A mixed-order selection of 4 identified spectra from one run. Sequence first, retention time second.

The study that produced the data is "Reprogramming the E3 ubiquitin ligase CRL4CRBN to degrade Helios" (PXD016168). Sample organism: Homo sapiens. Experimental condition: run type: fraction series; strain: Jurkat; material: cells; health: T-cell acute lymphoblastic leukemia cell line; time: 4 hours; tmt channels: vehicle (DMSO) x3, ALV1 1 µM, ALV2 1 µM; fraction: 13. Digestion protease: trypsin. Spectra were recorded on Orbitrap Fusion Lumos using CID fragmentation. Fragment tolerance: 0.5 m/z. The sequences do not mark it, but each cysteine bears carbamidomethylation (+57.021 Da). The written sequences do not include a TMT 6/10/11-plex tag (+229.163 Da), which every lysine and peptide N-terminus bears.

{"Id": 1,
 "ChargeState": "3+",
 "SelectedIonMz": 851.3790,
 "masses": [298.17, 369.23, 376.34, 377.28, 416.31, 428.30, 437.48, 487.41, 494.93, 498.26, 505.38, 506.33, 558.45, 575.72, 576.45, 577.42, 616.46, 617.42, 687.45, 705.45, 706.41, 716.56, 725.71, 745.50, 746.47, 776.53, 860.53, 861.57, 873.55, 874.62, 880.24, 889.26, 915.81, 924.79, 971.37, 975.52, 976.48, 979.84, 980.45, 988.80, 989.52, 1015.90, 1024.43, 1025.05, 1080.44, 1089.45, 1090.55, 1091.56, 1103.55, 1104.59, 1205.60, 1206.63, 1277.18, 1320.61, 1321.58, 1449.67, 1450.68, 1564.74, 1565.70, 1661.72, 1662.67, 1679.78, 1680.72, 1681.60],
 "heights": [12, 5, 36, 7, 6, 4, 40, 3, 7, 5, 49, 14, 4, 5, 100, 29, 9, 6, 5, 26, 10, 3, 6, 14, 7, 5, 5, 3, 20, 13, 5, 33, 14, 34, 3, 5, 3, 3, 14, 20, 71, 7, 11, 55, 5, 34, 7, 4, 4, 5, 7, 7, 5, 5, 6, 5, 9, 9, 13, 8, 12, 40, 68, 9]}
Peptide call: WSLEDDDDDEDDPAEAEK [99%]
Ion assignments: 376.34: y1, 377.28: y1 isotope, 416.31: b1, 437.48: y6++, 487.41: y2-H2O, 494.93: y7++, 505.38: y2, 506.33: y2 isotope, 558.45: y3-H2O, 576.45: y3, 577.42: y3 isotope, 616.46: b3, 687.45: y4-H2O, 705.45: y4, 706.41: y4 isotope, 716.56: b10-H2O++, 745.50: b4, 746.47: b4 isotope, 776.53: y5, 860.53: b5, 861.57: b5 isotope, 873.55: y6, 874.62: y6 isotope, 889.26: b13++, 915.81: b14-H2O++ or b14-NH3++, 924.79: b14++, 975.52: b6, 976.48: b6 isotope, 988.80: b15++ or y7, 1024.43: b16++, 1103.55: y8, 1205.60: b8, 1320.61: b9, 1449.67: b10, 1564.74: b11, 1661.72: b12-H2O, 1679.78: b12
Eluted at 109.4 min

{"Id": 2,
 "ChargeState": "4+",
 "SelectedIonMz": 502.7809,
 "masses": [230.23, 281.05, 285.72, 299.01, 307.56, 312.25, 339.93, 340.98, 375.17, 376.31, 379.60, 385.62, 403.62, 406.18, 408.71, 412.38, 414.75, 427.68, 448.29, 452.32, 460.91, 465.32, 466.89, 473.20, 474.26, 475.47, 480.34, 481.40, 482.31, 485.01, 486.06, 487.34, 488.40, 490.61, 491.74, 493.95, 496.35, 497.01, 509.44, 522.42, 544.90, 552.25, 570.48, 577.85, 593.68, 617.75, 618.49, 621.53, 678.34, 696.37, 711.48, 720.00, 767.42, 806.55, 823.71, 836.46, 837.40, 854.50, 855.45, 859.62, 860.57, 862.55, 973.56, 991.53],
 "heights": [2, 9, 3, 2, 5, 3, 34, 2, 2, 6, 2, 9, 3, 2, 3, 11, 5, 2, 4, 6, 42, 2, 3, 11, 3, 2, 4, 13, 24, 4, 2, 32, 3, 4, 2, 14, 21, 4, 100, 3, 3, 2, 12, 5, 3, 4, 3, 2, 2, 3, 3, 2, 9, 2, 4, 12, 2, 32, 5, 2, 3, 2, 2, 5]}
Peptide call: YESSASHPPPRPPK [99%]
Ion assignments: 285.72: y3++, 339.93: y7+++, 376.31: y1, 385.62: y8+++, 412.38: y5++, 460.91: y6++, 473.20: y2, 474.26: y2 isotope, 487.34: b7-H2O++, 496.35: b7++ or y12+++, 509.44: y7++, 522.42: b2, 570.48: y3, 577.85: y8++, 678.34: b4-H2O, 696.37: b4, 720.00: b11++, 767.42: b5, 806.55: y5-NH3, 823.71: y5, 836.46: b6-H2O, 837.40: b6-H2O isotope, 854.50: b6, 855.45: b6 isotope, 991.53: b7
Eluted at 22.3 min

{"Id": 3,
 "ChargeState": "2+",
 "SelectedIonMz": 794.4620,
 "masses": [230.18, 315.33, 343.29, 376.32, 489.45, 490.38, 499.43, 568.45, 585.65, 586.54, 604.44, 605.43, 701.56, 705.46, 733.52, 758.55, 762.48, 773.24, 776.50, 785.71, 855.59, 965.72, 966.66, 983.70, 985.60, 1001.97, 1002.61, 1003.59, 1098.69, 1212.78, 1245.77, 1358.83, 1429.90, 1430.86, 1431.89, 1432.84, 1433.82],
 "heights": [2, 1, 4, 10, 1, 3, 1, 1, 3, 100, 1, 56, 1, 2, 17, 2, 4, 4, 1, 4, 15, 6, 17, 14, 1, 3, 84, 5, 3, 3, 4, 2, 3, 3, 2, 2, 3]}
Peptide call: LFDQPGDPLK [99%]
Ion assignments: 315.33: a1, 343.29: b1, 376.32: y1, 489.45: y2, 490.38: b2, 568.45: y3-H2O, 586.54: y3, 605.43: b3, 701.56: y4, 705.46: a4, 733.52: b4, 758.55: y5, 785.71: prec-H2O++, 855.59: y6, 965.72: y7-H2O, 966.66: y7-NH3, 983.70: y7, 985.60: b7-NH3, 1002.61: b7, 1003.59: b7 isotope, 1098.69: y8, 1212.78: b9, 1245.77: y9
Eluted at 143.2 min

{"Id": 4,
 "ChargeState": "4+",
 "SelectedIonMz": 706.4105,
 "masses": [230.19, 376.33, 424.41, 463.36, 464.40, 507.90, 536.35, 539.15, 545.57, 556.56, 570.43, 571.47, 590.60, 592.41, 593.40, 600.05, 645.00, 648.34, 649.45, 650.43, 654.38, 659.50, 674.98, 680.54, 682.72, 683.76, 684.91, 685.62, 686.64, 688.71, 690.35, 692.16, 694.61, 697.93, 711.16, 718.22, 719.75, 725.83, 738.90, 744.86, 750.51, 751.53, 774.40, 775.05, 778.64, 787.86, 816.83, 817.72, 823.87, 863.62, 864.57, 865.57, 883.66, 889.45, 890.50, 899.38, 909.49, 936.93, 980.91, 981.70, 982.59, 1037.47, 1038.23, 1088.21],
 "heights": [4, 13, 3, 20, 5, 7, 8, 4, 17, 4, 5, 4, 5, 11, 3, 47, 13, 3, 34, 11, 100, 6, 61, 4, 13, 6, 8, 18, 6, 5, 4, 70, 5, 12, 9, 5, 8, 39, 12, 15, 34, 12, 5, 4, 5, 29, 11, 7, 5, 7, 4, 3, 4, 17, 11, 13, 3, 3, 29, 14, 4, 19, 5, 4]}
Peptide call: MKETQKSIYYITGESK [99%]
Ion assignments: 376.33: y1, 424.41: b3++, 463.36: y2, 464.40: y2 isotope, 545.57: b8+++, 592.41: y3, 593.40: y3 isotope, 600.05: b9+++, 649.45: y4, 650.43: y4 isotope, 654.38: b10+++, 692.16: b11+++, 725.83: b12+++, 744.86: b13+++, 750.51: y5, 751.53: y5 isotope, 787.86: b14+++, 816.83: b15+++, 863.62: y6, 864.57: y6 isotope, 899.38: b9++, 980.91: b10++, 1037.47: b11++
Eluted at 111.5 min